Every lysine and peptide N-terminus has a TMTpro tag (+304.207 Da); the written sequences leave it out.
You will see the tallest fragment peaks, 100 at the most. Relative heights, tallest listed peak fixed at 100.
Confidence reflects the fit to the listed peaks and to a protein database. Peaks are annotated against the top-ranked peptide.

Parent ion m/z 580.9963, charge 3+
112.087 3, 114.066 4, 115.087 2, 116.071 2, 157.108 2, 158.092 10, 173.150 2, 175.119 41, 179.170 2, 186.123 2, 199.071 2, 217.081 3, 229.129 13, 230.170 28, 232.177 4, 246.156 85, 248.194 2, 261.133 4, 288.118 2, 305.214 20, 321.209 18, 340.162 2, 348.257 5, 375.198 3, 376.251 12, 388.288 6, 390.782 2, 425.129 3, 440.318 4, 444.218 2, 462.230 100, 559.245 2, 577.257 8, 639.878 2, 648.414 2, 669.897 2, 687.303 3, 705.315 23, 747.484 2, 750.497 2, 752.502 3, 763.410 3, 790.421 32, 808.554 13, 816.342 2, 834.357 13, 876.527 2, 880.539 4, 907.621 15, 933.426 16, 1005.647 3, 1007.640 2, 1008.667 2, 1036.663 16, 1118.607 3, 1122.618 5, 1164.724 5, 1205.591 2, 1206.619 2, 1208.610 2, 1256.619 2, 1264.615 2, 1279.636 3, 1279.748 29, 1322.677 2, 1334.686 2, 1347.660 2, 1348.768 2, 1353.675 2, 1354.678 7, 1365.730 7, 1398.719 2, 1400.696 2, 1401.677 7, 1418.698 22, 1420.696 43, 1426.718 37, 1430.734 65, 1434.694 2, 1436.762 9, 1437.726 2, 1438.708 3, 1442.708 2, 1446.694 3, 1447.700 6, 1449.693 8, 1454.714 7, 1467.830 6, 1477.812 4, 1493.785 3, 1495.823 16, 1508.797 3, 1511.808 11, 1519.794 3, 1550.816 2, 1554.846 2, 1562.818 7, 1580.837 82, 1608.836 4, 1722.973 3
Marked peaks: 112.087 = imm. R-NH3 | 157.108 = y1-H2O | 158.092 = y1-NH3 | 175.119 = y1 | 199.071 = SE-H2O internal | 217.081 = SE internal | 229.129 = y2-NH3 | 246.156 = y2 | 288.118 = SEA internal | 305.214 = whole tag | 348.257 = a1 | 375.198 = y3 | 376.251 = b1 | 444.218 = y4-H2O | 462.230 = y4 | 559.245 = y5-H2O | 577.257 = y5 | 687.303 = y6-H2O | 705.315 = y6 | 808.554 = b2 | 816.342 = y7-H2O | 834.357 = y7 | 907.621 = b3 | 933.426 = y8 | 1008.667 = a4 | 1036.663 = b4 | 1164.724 = b5 | 1279.748 = b6 | 1348.768 = b7-H2O | 1365.730 = y9 | 1467.830 = a8 | 1477.812 = b8-H2O | 1495.823 = b8
Match: AKVEQDSEAR
Assignment confidence: 99%
Chemical formula: C61[13C]14H127N17[15N]4O25
Theoretical neutral mass: 1739.9663 Da
Bonds covered: 9 of 9
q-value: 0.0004
Stretches of unproven order: none

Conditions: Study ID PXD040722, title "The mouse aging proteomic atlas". The sample comes from Mus musculus. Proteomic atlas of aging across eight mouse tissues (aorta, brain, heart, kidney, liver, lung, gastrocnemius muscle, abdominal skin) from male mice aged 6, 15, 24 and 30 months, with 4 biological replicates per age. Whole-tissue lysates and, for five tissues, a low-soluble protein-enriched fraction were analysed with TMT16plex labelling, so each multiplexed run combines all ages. Experimental condition: strain: C57BL/6J; genotype: wild type; mixed in run: ages 6, 15, 24 and 30 months. Protease: trypsin. Data acquired on Orbitrap Fusion Lumos.